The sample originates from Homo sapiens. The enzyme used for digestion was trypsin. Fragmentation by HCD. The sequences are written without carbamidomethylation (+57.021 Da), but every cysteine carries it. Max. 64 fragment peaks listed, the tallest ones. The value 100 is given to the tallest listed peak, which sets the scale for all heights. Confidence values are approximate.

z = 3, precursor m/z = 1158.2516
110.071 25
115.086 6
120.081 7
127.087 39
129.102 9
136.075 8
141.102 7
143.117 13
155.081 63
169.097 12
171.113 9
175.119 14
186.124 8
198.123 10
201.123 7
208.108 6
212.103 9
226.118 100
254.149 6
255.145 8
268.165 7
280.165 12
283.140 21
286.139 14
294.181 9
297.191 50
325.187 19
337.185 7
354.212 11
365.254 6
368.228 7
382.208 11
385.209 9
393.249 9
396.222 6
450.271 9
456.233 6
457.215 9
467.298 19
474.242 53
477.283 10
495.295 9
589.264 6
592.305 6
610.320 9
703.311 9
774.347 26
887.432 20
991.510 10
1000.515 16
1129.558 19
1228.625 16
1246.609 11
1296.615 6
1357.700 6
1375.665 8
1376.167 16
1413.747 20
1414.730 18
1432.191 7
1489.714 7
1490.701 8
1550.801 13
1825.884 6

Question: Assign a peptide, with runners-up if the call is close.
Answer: GPAVGIDLGTTYSCVGVFQHGKVEIIANDQGNR, firm, 99%

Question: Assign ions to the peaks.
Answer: b3 at 226.118 | b2 at 155.081 | y4 at 474.242 | a4 at 297.191 | a2 at 127.087 | y7 at 774.347 | imm H at 110.071 | y8 at 887.432 | y13 at 1413.747 | b4 at 325.187 | a6 at 467.298 | y10 at 1129.558 | y25 2+ iso1 at 1376.167 | y9 at 1000.515 | y11 at 1228.625 | int. GID at 286.139 | y1 at 175.119 | int. AV-CO at 143.117 | y14 at 1550.801 | int. PA at 169.097 | a5 at 354.212 | b5 at 382.208 | y18 2+ at 991.510 | a3 at 198.123 | b6-H2O at 477.283 | y6 at 703.311 | int. AV at 171.113 | b6 at 495.295 | y4-NH3 at 457.215 | int. VGID at 385.209 | b7 at 610.320 | int. GK at 186.124 | y25 2+ at 1375.665 | imm Y at 136.075 | y27 2+ at 1489.714 | imm F at 120.081 | int. PAV at 268.165 | int. PA-CO at 141.102 | y5 at 589.264 | b3-H2O at 208.108 | y4-H2O at 456.233 | b7-H2O at 592.305

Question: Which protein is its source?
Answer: Heat shock cognate 71 kDa protein (HSPA8, P11142), residues 4 to 36.

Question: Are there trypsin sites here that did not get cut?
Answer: 1: after K22.

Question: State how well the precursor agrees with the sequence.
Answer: theoretical_mz=1158.2474; error=+3.6 ppm.